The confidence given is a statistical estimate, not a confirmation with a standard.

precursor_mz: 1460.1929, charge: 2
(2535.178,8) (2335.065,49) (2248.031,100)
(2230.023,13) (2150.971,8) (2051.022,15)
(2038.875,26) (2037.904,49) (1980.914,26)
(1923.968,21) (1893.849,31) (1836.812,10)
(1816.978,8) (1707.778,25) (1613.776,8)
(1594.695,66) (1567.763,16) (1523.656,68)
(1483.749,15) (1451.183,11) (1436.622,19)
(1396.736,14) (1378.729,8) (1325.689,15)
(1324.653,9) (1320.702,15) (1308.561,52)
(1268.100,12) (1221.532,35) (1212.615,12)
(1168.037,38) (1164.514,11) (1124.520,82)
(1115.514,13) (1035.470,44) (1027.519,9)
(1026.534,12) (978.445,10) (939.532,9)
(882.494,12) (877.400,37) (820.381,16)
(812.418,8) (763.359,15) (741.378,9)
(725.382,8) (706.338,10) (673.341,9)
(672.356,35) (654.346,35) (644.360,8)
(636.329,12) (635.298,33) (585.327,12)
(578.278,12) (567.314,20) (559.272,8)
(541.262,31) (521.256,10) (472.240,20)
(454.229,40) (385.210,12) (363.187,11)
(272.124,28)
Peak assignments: b3 (272.124), y3 (363.187), b4 (385.210), b5-H2O (454.229), b5 (472.240), y5 (521.256), internal PLGSGE (541.262), b6-H2O (567.314), y6 (578.278), b6 (585.327), y7 (635.298), a7 (644.360), b7-H2O (654.346), b7 (672.356), y8 (706.338), y9 (763.359), y10 (820.381), y11 (877.400), b9 (882.494), y12 (978.445), y13 (1035.470), y26-H2O^2+ (1115.514), y26^2+ (1124.520), y14 (1164.514), y27^2+ (1168.037), b13 (1212.615), y15 (1221.532), y29^2+ (1268.100), y16 (1308.561), b14 (1325.689), b15-H2O (1378.729), b15 (1396.736), y17 (1436.622), precursor-H2O^2+ (1451.183), b16 (1483.749), y18 (1523.656), y19 (1594.695), y20 (1707.778), y21 (1836.812), y22 (1893.849), y24 (2037.904), y25 (2150.971), y26-H2O (2230.023), y26 (2248.031), y27 (2335.065), y29 (2535.178)
Match: DGVLSLSPLGSGEIASQSGEGTGGGAGGGTSEK
Conf.: 99%
Formula: C118H195N35O51; Calculated monoisotopic mass: 2918.3741 Da; Backbone bonds with an ion: 26 of 32; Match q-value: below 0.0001; Order taken from the database: D1-V3, G10-S11, G29-T30, S31-K33

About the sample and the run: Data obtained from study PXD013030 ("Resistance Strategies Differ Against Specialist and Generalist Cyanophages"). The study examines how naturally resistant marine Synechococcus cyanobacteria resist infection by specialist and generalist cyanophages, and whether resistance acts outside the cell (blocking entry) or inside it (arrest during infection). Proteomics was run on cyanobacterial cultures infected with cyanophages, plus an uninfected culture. Experimental condition: organism: Synechococcus; treatment: cyanophage infection. The peptides result from digestion with trypsin. How were the spectra acquired? On Q Exactive, using HCD.